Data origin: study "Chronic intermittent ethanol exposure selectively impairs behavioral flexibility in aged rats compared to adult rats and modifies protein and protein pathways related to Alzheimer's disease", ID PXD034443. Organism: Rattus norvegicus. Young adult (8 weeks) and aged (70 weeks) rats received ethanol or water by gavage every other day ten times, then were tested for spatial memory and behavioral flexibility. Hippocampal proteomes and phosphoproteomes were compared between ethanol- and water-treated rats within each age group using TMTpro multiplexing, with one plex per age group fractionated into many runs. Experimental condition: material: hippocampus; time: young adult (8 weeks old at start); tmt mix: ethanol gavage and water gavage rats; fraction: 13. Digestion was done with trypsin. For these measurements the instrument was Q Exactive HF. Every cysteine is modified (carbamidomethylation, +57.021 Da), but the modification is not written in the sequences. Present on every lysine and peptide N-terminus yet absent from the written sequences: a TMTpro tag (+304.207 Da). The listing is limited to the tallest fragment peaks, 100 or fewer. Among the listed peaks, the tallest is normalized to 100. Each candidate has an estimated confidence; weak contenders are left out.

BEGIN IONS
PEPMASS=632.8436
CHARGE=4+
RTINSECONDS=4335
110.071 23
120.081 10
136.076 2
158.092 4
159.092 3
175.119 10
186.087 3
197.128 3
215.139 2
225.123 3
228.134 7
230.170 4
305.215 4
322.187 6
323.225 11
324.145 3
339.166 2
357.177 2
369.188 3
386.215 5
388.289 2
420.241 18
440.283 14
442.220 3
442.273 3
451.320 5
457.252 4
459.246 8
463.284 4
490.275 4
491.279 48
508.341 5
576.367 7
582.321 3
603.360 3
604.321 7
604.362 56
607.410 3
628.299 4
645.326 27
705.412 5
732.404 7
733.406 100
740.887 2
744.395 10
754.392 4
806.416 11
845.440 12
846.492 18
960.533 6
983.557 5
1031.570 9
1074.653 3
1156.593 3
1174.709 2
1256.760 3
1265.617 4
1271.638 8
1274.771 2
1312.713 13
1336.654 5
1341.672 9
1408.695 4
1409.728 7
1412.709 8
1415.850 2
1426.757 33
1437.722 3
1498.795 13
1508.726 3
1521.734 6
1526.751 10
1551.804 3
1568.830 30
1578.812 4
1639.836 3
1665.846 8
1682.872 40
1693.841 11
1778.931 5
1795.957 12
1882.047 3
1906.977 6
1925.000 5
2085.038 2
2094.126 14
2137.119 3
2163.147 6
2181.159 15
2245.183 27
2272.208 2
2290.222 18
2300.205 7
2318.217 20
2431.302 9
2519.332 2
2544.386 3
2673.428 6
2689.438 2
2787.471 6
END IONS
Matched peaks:
175.119: y1 +R
1568.830: y14
1682.872: y15 +N
1795.957: y16 +L
1925.000: y17 +E
604.362: b3 +LAD
733.406: b4 +E
846.492: b5 +L
960.533: b6 +N
158.092: y1-NH3
1156.593: y10-NH3
1341.672: y12-NH3
1551.804: y14-NH3
1665.846: y15-NH3
1778.931: y16-NH3
1906.977: y17-H2O
576.367: a3
705.412: a4
339.166: ELN-H2O internal
357.177: ELN internal
305.215: cleaved tag
Peptide call: LADELNPLNASQEIELALDR (confidence 0.90)
Modified residues: only the fixed ones | Monoisotopic mass: 2527.3454 Da | Cleavages seen: 5 of 19 | Protein match: RCG42534, isoform CRA_b (Ints15, A6K1L7) | Location: 331-350 | Organism: Rattus norvegicus | Stretches of unproven order: L1-D3, P7-D19